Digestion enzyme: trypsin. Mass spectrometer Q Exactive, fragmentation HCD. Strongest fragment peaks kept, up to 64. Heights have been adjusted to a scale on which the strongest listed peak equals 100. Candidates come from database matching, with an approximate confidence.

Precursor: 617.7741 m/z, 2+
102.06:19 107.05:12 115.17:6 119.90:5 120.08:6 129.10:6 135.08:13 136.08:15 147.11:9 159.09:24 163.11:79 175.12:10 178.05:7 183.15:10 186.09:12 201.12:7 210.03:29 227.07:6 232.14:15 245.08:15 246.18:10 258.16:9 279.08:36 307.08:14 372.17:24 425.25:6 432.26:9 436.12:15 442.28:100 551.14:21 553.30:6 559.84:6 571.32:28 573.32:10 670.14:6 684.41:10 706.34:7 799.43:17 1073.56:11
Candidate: C(pyrocam)YEDLEPIGR, leaning
Observed mass: 1233.534 Da
Peaks accounted for: 102.06 = E immonium; 136.08 = Y immonium; 175.12 = y1; 227.07 = int ED-H2O; 232.14 = y2; 245.08 = int ED; 279.08 = a2; 307.08 = b2; 425.25 = y4-NH3; 436.12 = b3; 442.28 = y4; 551.14 = b4; 553.30 = y5-H2O; 571.32 = y5; 684.41 = y6; 799.43 = y7